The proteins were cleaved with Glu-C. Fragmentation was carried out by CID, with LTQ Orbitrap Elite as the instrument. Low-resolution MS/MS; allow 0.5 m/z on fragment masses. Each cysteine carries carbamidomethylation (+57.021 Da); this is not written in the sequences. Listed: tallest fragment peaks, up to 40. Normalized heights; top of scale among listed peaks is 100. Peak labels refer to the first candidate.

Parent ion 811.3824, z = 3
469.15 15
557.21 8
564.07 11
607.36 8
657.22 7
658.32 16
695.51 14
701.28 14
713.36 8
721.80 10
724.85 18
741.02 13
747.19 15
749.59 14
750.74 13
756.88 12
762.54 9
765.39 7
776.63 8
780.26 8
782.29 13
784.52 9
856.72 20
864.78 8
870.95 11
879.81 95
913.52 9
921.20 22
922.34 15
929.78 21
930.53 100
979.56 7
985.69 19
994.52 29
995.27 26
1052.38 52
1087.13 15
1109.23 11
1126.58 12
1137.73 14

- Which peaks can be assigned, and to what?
  469.15: y4, 1126.58: y10, 607.36: y11 2+ +S, 721.80: y13 2+ +QT, 765.39: y14 2+ +S, 879.81: y17 2+ +GNG, 994.52: y19 2+ +ET, 1052.38: y20 2+ +D, 1109.23: y21 2+ +N, 1137.73: y22 2+ +G, 701.28: b21 3+, 724.85: b22 3+ +A, 762.54: b23 3+ +L, 557.21: b6-NH3, 657.22: b7-H2O, 658.32: b7-NH3 or y12 2+

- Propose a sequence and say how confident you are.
  ASGNDETGNGSQTSPFKTAIHALE
Conf.: 99%
Other possibilities: none close